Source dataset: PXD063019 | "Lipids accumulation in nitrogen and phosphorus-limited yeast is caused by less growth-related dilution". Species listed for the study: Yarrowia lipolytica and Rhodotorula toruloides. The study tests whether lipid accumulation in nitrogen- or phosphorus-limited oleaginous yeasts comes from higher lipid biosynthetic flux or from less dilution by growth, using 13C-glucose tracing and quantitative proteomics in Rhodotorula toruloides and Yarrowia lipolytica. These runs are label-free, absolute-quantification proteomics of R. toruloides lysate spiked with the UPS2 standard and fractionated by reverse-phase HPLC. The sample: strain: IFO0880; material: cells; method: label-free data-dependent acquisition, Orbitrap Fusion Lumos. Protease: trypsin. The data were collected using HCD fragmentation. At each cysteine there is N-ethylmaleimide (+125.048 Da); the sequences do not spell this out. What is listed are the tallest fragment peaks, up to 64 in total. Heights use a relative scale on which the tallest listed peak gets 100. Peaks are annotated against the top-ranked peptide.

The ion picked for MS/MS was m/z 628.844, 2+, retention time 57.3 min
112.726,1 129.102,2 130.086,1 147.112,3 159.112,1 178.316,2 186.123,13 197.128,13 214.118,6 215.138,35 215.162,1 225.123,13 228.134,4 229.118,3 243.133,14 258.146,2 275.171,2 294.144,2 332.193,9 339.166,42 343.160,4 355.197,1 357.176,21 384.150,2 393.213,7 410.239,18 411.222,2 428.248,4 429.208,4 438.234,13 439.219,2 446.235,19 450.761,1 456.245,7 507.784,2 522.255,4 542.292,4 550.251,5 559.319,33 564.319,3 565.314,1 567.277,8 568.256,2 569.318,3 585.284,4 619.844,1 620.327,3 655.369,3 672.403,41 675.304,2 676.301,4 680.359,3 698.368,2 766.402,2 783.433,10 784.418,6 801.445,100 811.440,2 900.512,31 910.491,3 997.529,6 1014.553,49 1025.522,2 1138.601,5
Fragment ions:
* 801.445 = y7
* 1014.553 = y9
* 339.166 = b3-H2O
* 672.403 = y6
* 215.138 = a2
* 559.319 = y5
* 900.512 = y8
* 357.176 = b3
* 446.235 = y4
* 243.133 = b2
* 225.123 = b2-H2O
* 186.123 = int NV-CO
* 438.234 = b4-H2O
* 783.433 = y7-H2O
* 332.193 = y3
* 567.277 = b5-H2O
* 456.245 = b4
* 997.529 = y9-NH3
* 214.118 = int NV
* 784.418 = y7-NH3
* 542.292 = y5-NH3
* 228.134 = int LN
* 585.284 = b5
* 428.248 = a4
* 429.208 = y4-NH3
* 343.160 = int NVE
* 147.112 = y1
* 655.369 = y6-NH3
* 564.319 = y10++
* 229.118 = int VE
* 620.327 = precursor-NH3++
* 680.359 = b6-H2O
* 129.102 = y1-H2O
* 275.171 = y2
* 507.784 = y9++
* 698.368 = b6
* 439.219 = b4-NH3
* 568.256 = b5-NH3
* 258.146 = y2-NH3
* 130.086 = y1-NH3
* 619.844 = precursor-H2O++
* 450.761 = y8++
Peptide call: ELNVEILNGQK
Estimated confidence: 99%
Formula: C54H93N15O19
Monoisotopic mass: 1255.6772 Da
Observed mass: 1255.673 Da